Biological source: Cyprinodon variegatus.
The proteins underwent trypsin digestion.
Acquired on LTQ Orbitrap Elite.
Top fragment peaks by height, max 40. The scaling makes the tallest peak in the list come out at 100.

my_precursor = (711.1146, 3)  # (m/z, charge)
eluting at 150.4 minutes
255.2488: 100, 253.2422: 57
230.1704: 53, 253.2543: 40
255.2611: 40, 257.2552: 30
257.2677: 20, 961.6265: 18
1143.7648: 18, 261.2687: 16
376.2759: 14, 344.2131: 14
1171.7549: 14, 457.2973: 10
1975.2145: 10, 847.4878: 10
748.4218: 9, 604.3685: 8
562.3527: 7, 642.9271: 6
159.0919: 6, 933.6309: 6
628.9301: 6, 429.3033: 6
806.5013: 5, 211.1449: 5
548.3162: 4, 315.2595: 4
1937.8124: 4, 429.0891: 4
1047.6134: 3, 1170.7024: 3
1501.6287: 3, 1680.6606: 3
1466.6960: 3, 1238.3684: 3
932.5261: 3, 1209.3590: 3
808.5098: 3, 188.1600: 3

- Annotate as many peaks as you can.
  - y1 +K[+229.1629], 376.28
- y2 +W, 562.35
- y4 +GE, 748.42
- y5 +V, 847.49
- y8 +PLI, 1170.70
- b1 +[+229.1629]-N, 344.21
- b2 +L, 457.30
- b3 +F, 604.37
- b4 +K[+229.1629], 961.63
- b6 +PL, 1171.75
- b7^2 +I, 642.93
- a2, 429.30
- a4, 933.63
- a6, 1143.76
- imm W, 159.09
- intact tag, 230.17

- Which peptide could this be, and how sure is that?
  #1 [+229.1629]-NLFK[+229.1629]PLIVGEWK[+229.1629], very strong, 99%